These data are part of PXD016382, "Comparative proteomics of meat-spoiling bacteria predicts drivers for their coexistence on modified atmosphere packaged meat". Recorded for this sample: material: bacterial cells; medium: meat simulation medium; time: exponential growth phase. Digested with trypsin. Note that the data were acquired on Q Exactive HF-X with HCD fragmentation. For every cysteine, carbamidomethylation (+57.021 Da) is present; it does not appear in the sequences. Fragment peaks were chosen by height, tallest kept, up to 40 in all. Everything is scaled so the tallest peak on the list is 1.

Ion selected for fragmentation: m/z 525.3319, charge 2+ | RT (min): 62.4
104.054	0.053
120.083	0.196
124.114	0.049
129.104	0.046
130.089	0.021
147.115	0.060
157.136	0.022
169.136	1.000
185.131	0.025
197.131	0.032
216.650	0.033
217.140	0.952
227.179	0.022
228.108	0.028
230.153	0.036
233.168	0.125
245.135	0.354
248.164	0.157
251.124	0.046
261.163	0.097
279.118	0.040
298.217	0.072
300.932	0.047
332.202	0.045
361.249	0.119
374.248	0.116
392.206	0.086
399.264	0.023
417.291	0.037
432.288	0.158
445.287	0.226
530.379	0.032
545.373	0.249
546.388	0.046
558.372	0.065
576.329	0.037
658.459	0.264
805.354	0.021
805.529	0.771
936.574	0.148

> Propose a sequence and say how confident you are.
LMFLLAITK - very strong

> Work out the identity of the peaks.
* 217.140 = a2
* 805.529 = y7
* 245.135 = b2
* 658.459 = y6
* 545.373 = y5
* 445.287 = int FLLA
* 120.083 = imm F
* 432.288 = y4
* 248.164 = y2
* 936.574 = y8
* 233.168 = int FL-CO
* 361.249 = y3
* 374.248 = int FLL
* 261.163 = int FL
* 392.206 = b3
* 298.217 = int LLA
* 147.115 = y1
* 104.054 = imm M
* 129.104 = y1-H2O
* 251.124 = int MF-CO
* 279.118 = int MF
* 230.153 = y2-H2O
* 216.650 = y4^2
* 185.131 = int LA
* 399.264 = int LAIT
* 157.136 = int LA-CO
* 227.179 = int LL
* 130.089 = y1-NH3

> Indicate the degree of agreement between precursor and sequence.
The error is +13.1 ppm relative to the theoretical m/z of 525.3250.

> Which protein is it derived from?
Mga helix-turn-helix domain-containing protein (CKN69_06380, A0A2R8A2X8, Carnobacterium divergens), residues 211 to 219.

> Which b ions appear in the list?
b2 and b3.

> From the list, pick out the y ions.
y1, y2, y3, y4, y5, y6, y7 and y8.